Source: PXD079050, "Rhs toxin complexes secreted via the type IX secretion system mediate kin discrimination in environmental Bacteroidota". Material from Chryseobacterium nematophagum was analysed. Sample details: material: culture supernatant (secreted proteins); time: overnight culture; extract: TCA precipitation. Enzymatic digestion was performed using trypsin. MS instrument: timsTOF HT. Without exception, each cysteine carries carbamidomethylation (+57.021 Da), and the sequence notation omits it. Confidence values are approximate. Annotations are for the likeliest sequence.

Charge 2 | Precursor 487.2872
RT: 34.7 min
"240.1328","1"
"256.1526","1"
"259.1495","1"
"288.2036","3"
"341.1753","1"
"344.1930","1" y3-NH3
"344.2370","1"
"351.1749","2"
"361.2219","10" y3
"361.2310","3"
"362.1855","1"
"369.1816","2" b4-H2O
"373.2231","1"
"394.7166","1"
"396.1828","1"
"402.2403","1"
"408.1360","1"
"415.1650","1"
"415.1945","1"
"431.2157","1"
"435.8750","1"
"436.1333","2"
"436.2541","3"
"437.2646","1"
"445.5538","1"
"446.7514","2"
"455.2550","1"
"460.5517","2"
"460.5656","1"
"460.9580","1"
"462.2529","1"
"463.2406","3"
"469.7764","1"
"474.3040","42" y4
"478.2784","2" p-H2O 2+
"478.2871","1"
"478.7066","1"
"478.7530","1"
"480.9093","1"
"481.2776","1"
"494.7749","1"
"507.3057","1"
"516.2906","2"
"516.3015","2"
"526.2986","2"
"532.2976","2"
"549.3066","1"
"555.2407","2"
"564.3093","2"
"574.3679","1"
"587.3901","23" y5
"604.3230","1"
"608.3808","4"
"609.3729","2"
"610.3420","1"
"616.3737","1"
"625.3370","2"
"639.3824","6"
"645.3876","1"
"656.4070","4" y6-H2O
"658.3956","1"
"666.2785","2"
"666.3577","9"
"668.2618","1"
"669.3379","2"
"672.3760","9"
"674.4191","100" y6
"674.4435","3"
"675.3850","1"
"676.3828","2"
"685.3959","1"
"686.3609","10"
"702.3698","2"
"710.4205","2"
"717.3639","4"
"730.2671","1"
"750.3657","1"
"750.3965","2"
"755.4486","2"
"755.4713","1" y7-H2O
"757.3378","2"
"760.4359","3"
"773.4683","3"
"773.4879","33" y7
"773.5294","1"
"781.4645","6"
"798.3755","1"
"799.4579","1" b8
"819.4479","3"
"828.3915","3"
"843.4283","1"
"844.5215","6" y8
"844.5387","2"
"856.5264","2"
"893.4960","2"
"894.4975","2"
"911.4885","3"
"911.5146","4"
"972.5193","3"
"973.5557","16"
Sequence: EAVSIISVR
Confidence in the match: 99%
Also possible: none
PTMs: none | Calculated mass: 972.5604 Da | Intensity explained: 53% | Cleavages seen: 7 of 8 | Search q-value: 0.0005 | Neutral mass: 972.560 Da